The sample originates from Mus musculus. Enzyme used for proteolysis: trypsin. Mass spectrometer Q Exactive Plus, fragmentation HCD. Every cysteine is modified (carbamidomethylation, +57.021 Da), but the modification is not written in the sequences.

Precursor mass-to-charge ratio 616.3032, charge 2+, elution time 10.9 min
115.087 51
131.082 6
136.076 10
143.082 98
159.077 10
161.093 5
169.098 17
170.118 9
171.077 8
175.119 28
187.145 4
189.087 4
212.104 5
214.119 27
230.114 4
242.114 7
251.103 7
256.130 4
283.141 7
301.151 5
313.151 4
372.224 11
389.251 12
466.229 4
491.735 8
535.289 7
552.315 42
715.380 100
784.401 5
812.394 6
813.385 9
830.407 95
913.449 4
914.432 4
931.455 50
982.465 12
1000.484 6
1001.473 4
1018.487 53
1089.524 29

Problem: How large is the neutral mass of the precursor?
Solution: 1230.592 Da; that is (m/z − 1.00728) times 2.

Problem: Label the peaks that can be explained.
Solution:
| m/z | ion |
|---|---|
| 175.119 | y1 +R |
| 389.251 | y2 +K(hib) |
| 552.315 | y3 +Y |
| 715.380 | y4 +Y |
| 830.407 | y5 +D |
| 931.455 | y6 +T |
| 466.229 | y6(2+) |
| 1018.487 | y7 +S |
| 1089.524 | y8 +A |
| 143.082 | b2 +AA |
| 214.119 | b3 +A |
| 301.151 | b4 +S |
| 372.224 | y2-17 |
| 535.289 | y3-17 |
| 812.394 | y5-18 |
| 813.385 | y5-17 |
| 913.449 | y6-18 |
| 914.432 | y6-17 |
| 1000.484 | y7-18 |
| 283.141 | b4-18 |
| 115.087 | a2 |
| 131.082 | internal AS-28 |
| 159.077 | internal AS |
| 161.093 | internal ST-28 |
| 171.077 | internal ST-18 |
| 189.087 | internal ST |
| 212.104 | internal AAS-18 |
| 230.114 | internal AAS |
| 136.076 | imm(Y) |

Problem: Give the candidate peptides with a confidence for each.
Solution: AAASTDYYK(hib)R - good, 90%

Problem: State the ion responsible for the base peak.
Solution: m/z 715.380 is labelled y4, which refers to the last 4 residues (YYKR), charge 1+.

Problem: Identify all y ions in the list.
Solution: y1, y2, y3, y4, y5, y6, y7 and y8.

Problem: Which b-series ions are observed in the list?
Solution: b2, b3 and b4.

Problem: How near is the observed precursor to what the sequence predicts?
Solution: The error is +3.1 ppm, given a calculated m/z of 616.3013.